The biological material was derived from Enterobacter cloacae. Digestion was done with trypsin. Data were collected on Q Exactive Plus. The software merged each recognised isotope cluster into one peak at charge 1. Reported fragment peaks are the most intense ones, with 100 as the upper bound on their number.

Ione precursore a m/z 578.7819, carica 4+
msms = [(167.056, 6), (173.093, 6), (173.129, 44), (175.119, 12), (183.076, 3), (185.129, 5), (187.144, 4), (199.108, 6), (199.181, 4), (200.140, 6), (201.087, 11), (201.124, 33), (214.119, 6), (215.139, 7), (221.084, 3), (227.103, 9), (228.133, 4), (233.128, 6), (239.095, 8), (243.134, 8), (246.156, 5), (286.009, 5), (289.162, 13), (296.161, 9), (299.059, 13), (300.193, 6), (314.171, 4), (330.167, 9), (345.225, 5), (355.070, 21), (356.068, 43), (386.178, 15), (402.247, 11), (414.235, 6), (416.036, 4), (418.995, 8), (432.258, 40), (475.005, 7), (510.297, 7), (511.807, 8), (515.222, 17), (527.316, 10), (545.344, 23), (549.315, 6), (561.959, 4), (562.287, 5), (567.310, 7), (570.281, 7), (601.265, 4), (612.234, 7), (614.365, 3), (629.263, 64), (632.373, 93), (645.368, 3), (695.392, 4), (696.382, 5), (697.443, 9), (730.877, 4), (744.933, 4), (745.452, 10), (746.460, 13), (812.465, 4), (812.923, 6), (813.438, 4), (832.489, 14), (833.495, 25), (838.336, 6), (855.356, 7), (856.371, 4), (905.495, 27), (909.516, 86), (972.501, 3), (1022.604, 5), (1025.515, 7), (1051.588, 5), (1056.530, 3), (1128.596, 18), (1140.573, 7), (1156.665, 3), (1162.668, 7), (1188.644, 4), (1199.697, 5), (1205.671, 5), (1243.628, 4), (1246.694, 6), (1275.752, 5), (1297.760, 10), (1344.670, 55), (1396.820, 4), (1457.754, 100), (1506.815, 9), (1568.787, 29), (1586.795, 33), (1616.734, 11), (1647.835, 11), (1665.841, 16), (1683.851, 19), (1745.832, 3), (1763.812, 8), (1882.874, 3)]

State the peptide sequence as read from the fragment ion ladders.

The precursor ion (m/z 578.7819, charge 4+) has a neutral mass of 2311.098 Da.

y ladder, read from the C-terminal end, beginning with water plus a proton (19.018):
y1 175.119: +156.101 = R
y? 289.162: +114.043 = tentatively N, or G + G
y? 402.247: +113.085 = L/I
y? 549.315: +147.068 = F
y? 696.382: +147.067 = F
y? 972.501: +276.119 = a gap (could be E + F, in either order)
y? 1128.596: +156.095 = R
y? 1243.628: +115.032 = D
y? 1344.670: +101.042 = T
y? 1457.754: +113.084 = L/I
y? 1586.795: +129.041 = E
y? 1683.851: +97.056 = P
From the final y ion to the full peptide (MH+): 628.25 = residues not identified by this step

Series: b; read from: N-terminus; start: a proton (1.007):
b? 386.178: +385.171 = residues not identified by this step
b? 515.222: +129.044 = E
b? 629.263: +114.041 = N
b? 855.356: +226.093 = a gap (could be E + P, in either order)
b? 1616.734: +761.378 = residues not identified by this step
b? 1763.812: +147.078 = F

Reading, N- to C-terminus: <385.171>ENPELTDR<276.119>FFL<114.043>R (unresolved stretches are given as masses). Read L as L or I.

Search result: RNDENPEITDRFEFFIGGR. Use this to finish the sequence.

Gap 385.171 -> RND (385.171)
Gap 276.119 -> FE (276.111)
Gap 114.043 -> GG (114.043)
Calculated mass 2311.098 Da; observed 2311.098 Da.

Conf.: 99%
Marked peaks: y1 175.119; y3 289.162; y4 402.247; y5 549.315; y6 696.382; y8 972.501; y9 1128.596; y10 1243.628; y11 1344.670; y12 1457.754; y13 1586.795; y14 1683.851; y14^3+ 561.959; b3 386.178; b4 515.222; b5 629.263; b7 855.356; b13 1616.734; b14 1763.812; y13-18 1568.787; y14-18 1665.841; b5-17 612.234; b7-17 838.336; int. IGG 228.133; int. ITD 330.167